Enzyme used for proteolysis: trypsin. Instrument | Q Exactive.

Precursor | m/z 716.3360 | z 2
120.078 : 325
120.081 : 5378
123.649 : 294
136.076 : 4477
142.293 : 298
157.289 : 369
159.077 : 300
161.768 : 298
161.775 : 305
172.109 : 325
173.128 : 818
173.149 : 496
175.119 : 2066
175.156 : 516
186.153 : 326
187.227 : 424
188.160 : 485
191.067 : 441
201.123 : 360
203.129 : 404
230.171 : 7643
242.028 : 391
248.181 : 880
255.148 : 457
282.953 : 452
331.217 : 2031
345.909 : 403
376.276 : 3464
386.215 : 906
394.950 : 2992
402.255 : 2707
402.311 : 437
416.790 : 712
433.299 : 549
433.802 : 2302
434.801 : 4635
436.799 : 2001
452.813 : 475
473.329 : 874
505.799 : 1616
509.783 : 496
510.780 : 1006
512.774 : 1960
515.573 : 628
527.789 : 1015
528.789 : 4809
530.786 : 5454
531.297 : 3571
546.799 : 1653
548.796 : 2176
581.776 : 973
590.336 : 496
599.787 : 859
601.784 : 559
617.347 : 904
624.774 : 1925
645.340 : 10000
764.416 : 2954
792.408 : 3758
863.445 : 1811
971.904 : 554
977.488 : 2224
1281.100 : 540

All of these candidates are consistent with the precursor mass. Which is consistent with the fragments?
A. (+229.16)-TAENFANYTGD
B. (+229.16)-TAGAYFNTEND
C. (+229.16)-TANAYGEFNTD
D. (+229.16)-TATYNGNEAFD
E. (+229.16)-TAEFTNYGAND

A - (+229.16)-TAENFANYTGD.

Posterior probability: 0.99
Identified fragments:
120.081 → Imm-F
136.076 → Imm-Y
191.067 → y2
230.171 → tag ion
331.217 → b1
402.255 → b2
531.297 → b3
617.347 → a4
645.340 → b4
764.416 → a5
792.408 → b5
863.445 → b6
977.488 → b7